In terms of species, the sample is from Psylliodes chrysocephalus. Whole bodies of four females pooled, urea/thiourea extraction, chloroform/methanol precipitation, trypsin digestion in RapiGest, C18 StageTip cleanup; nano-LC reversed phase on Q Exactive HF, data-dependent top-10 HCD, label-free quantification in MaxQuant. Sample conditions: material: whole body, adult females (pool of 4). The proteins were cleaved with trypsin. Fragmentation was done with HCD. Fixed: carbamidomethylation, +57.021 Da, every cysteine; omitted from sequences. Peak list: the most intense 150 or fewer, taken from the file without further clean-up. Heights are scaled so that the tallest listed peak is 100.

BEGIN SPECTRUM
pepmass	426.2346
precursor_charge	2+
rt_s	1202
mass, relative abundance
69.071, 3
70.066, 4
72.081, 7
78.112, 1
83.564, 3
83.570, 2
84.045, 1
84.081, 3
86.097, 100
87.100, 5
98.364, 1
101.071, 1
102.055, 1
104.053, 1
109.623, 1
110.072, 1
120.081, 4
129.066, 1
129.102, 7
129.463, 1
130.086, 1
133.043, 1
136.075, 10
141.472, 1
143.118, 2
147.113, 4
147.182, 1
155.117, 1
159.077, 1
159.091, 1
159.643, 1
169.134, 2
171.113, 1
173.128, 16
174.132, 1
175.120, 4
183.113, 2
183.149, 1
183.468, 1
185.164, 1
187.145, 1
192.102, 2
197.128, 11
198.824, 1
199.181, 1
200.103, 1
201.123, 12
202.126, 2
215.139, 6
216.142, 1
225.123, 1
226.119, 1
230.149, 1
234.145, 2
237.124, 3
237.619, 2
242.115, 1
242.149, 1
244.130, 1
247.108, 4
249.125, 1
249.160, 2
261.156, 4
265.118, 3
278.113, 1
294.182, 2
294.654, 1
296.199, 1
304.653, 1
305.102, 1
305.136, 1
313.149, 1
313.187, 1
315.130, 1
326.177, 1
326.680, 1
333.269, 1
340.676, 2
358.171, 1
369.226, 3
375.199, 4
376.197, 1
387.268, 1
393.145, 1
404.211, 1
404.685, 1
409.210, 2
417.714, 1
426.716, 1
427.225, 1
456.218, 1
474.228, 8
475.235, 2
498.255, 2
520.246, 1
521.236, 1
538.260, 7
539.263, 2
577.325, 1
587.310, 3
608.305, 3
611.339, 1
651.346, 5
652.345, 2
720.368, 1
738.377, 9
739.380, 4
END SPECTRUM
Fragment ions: 147.113 y1 +K; 261.156 y2 +N; 375.199 y3 +N; 538.260 y4 +Y; 651.346 y5 +L; 326.177 y5^2+; 738.377 y6 +S; 201.123 b2 +IS; 129.102 y1-H2O; 130.086 y1-NH3; 244.130 y2-NH3; 358.171 y3-NH3; 521.236 y4-NH3; 720.368 y6-H2O; 183.113 b2-H2O; 296.199 b3-H2O; 173.128 a2; 278.113 internal-YN; 84.081 immonium K-NH3; 86.097 immonium L/I; 136.075 immonium Y; 87.100 immonium L/I 13C; 174.132 a2 13C; 202.126 b2 13C; 326.680 y5^2+ 13C; 539.263 y4 13C; 652.345 y5 13C; 739.380 y6 13C
Likeliest peptide: ISLYNNK
Match confidence: almost certain
Mods: none
Formula: C38H62N10O12
Error: -0.3 ppm
Explained intensity: 62%
Bonds covered: 6 of 6
Protein's organism: Psylliodes chrysocephalus
Neutral mass: 850.455 Da
Residues the ladder does not order: none